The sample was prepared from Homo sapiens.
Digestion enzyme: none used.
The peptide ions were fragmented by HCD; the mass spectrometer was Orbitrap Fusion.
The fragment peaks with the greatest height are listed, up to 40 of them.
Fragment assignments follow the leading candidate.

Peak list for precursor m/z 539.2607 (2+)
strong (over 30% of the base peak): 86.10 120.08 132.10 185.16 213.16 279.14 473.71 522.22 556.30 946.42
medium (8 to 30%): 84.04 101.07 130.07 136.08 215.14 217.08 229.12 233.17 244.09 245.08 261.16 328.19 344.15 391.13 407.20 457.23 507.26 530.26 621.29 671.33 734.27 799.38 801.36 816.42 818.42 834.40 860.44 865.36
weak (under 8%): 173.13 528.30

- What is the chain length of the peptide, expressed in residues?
  Number of residues: 9.

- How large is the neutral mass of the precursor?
  The value is 1076.507 Da, the product of (m/z − 1.00728) and 2.

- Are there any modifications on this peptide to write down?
  Affirmative: oxidation on M8.

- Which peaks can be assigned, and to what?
  132.10: y1
279.14: y2
407.20: y3
522.22: y4
621.29: y5
865.36: y7
213.16: b2
328.19: b3
457.23: b4
556.30: b5
671.33: b6
799.38: b7
946.42: b8
215.14: y2-64
801.36: y7-64
185.16: a2
528.30: a5
507.26: precursor-64^2+
530.26: precursor-18^2+
217.08: internal DE-28
229.12: internal LD
244.09: internal DQ
245.08: internal DE
344.15: internal DEV
391.13: internal DQM[Oxidation]
84.04: Imm-E-18
86.10: Imm-L/I
101.07: Imm-Q

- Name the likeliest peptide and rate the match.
  1) VLDEVDQM[Oxidation]L (confidence 99%)